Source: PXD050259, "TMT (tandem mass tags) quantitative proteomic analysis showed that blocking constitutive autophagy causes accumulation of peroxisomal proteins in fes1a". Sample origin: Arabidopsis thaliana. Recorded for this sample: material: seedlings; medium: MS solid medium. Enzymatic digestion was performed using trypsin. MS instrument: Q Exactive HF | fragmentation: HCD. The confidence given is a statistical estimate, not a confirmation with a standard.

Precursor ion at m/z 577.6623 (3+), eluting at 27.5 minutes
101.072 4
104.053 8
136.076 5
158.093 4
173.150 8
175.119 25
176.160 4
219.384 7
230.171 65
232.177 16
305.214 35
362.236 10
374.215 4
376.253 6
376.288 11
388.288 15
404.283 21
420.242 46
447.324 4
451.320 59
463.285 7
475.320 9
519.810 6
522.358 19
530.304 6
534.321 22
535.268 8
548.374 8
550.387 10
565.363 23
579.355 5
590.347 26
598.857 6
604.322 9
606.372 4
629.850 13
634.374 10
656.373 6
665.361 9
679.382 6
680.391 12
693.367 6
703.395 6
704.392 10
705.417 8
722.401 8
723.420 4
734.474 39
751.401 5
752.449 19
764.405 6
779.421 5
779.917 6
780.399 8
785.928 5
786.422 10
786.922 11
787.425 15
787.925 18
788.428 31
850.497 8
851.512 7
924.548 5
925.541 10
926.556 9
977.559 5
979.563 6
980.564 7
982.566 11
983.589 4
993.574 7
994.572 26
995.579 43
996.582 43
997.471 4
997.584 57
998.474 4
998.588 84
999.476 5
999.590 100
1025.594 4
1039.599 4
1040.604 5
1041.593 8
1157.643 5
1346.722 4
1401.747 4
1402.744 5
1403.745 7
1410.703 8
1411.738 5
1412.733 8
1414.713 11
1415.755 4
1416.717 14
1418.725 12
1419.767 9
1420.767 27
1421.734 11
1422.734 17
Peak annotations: y1 (175.119); y3 (374.215); y5 (530.304); y6 (693.367); y7 (764.405); y8++ (598.857); y9++ (656.373); b1 (420.242); b2 (535.268); b4++ (519.810); b6++ (629.850); b7++ (679.382); y1-NH3 (158.093); y8-NH3++ (590.347); Imm-Q (101.072); Imm-Y (136.076); cleaved tag (305.214)
Top hit: [TMTpro]-DDK[TMTpro]AYGVAQR
Probability correct: 90%
Chemical formula: C63[13C]14H125N17[15N]4O23
Calculated mass: 1729.9608 Da
Error: +2.4 ppm
Matched intensity: 15%
Cleavages seen: 8 of 9
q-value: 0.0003
Protein: Small ribosomal subunit protein RACK1z (RACK1A, O24456)
Organism: Arabidopsis thaliana
Precursor neutral mass: 1729.965 Da
Residues the ladder does not order: A8-Q9